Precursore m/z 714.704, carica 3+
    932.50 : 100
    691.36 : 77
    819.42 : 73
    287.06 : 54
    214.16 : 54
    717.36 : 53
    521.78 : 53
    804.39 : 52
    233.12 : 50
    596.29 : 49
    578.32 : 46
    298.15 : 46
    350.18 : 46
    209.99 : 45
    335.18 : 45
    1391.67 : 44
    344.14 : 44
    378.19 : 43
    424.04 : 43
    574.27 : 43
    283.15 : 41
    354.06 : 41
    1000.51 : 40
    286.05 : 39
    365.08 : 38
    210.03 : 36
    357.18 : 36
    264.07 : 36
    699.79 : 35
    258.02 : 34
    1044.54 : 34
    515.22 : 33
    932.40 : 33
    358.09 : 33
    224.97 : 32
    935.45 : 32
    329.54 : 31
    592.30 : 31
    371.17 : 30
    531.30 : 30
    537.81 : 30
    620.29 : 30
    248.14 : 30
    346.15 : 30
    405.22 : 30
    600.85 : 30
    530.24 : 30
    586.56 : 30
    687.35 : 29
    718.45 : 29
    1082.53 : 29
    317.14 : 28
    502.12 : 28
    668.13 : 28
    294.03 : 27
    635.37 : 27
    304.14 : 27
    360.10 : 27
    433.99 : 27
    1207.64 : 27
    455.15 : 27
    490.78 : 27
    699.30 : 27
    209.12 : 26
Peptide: FTTIETEIFQLQNEISTK - 0.90
Modified residues: none; Elemental formula: C96H152N22O33; Share of listed intensity explained: 18%; Backbone bonds with an ion: 6 of 17; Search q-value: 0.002; Source protein: ER-localized J domain-containing protein 5 (ERJ5, P43613); Residues: 21-38; Protein's organism: Saccharomyces cerevisiae; Measured neutral mass: 2141.090 Da
Matched peaks: y6 691.36; y7 819.42; y8 932.50; y10 1207.64; b5 592.30; b9 1082.53; y9-H2O++ 521.78; b7-H2O 804.39

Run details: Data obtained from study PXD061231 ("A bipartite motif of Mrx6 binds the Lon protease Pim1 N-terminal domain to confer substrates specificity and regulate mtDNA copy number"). The sample was prepared from Saccharomyces cerevisiae. Sample conditions: material: mitochondria. Peptides were produced with trypsin as the protease. For these measurements the instrument was impact II. These are deconvoluted peaks, so an ion of higher charge, the precursor included, can appear at its 1+ m/z.